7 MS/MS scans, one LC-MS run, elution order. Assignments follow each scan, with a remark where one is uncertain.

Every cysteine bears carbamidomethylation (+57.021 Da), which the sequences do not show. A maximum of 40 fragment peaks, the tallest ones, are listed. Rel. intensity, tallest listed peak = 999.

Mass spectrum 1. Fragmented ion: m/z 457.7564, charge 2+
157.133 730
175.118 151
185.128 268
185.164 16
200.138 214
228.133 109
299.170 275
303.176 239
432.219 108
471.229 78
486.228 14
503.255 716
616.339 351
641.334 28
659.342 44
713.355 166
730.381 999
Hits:
1. AINIAEQR (95%)
Fragment matches:
157.133 730 a2
175.118 151 y1
185.128 268 b2
185.164 16 unknown
200.138 214 internal-IN-28
228.133 109 internal-IN
299.170 275 b3
303.176 239 y2
432.219 108 y3
471.229 78 unknown
486.228 14 y4-17
503.255 716 y4
616.339 351 y5
641.334 28 unknown
659.342 44 unknown
713.355 166 y6-17
730.381 999 y6

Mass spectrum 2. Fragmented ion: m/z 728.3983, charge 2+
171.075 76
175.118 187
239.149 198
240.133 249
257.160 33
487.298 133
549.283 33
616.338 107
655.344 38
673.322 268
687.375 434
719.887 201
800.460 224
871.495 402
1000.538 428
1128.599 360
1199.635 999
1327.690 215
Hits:
1. KQAQEAIAEQALR (99%)
Fragment matches:
171.075 76 unknown
175.118 187 y1
239.149 198 b2-18
240.133 249 b2-17
257.160 33 b2
487.298 133 y4
549.283 33 b10(2+)
616.338 107 y5
655.344 38 y12-18(2+)
673.322 268 unknown
687.375 434 y6
719.887 201 parent-17(2+)
800.460 224 y7
871.495 402 y8
1000.538 428 y9
1128.599 360 y10
1199.635 999 y11
1327.690 215 y12

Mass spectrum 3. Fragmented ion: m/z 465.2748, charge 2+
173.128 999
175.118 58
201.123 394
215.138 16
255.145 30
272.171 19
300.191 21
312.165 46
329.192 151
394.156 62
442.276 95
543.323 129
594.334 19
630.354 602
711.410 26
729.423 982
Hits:
1. SIVSTLGPR (99%)
Fragment matches:
173.128 999 a2
175.118 58 y1
201.123 394 b2
215.138 16 internal-TL
255.145 30 y2-17
272.171 19 y2
300.191 21 b3
312.165 46 y3-17
329.192 151 y3
394.156 62 unknown
442.276 95 y4
543.323 129 y5
594.334 19 unknown
630.354 602 y6
711.410 26 y7-18
729.423 982 y7

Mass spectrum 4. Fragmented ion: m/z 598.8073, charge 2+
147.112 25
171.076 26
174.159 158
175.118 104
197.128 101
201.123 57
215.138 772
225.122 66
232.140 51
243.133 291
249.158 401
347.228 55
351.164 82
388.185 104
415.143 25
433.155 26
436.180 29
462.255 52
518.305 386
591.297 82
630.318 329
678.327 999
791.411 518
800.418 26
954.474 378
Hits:
1. ELYLSEDTVK (99%)
Fragment matches:
147.112 25 y1
171.076 26 unknown
174.159 158 unknown
175.118 104 unknown
197.128 101 unknown
201.123 57 internal-LS
215.138 772 a2
225.122 66 b2-18
232.140 51 unknown
243.133 291 b2
249.158 401 unknown
347.228 55 y3
351.164 82 unknown
388.185 104 b3-18
415.143 25 unknown
433.155 26 internal-SEDT
436.180 29 unknown
462.255 52 y4
518.305 386 unknown
591.297 82 y5
630.318 329 unknown
678.327 999 y6
791.411 518 y7
800.418 26 unknown
954.474 378 y8

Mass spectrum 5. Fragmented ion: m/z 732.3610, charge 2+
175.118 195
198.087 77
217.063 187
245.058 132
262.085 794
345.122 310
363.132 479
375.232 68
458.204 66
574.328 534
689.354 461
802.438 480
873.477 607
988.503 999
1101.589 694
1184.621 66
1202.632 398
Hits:
1. M[Oxidation]NTLDALDAQSLR (99%)
Fragment matches:
175.118 195 y1
198.087 77 b2-64
217.063 187 unknown
245.058 132 b2-17
262.085 794 b2
345.122 310 b3-18
363.132 479 b3
375.232 68 y3
458.204 66 b4-18
574.328 534 y5
689.354 461 y6
802.438 480 y7
873.477 607 y8
988.503 999 y9
1101.589 694 y10
1184.621 66 y11-18
1202.632 398 y11

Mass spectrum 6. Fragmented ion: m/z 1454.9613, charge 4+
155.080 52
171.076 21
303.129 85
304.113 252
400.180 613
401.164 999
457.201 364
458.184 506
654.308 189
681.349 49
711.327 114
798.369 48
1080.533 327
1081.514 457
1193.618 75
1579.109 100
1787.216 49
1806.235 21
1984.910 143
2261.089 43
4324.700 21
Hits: not identified

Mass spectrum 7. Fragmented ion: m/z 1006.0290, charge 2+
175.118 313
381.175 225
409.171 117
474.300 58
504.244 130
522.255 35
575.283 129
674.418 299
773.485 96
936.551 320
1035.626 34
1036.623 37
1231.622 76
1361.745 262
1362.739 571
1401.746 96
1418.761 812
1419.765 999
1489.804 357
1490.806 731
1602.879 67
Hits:
1. TSGYLAGPNDVYVSLSLVR (99%)
Fragment matches:
175.118 313 y1
381.175 225 a4
409.171 117 b4
474.300 58 y4
504.244 130 b5-18
522.255 35 b5
575.283 129 b6-18
674.418 299 y6
773.485 96 y7
936.551 320 y8
1035.626 34 y9
1036.623 37 y9 iso1
1231.622 76 unknown
1361.745 262 y12
1362.739 571 unknown
1401.746 96 y13-17
1418.761 812 y13
1419.765 999 y13 iso1
1489.804 357 y14
1490.806 731 unknown
1602.879 67 y15

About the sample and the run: Paleoproteomic study of ancient dental calculus from 40 individuals at archaeological sites across the interior Tibetan Plateau, spanning the late Neolithic to the Imperial period, to trace the onset of dairy consumption. Individuals were grouped by whether they came from arable or non-arable (high-altitude steppe) regions. Extraction blanks and ancient sheep bone positive controls were processed with each of five extraction batches. Calculus demineralized in EDTA, SP3 protocol (GuHCl, TCEP, CAA, magnetic beads), trypsin digestion, C18 StageTip desalting; nanoACQUITY C18 HSS T3 nanoLC, Q Exactive DDA top-12 HCD, positive mode. Sample details: extract: SP3 protein extraction, tryptic peptides. For digestion, trypsin was used. Measured on Q Exactive.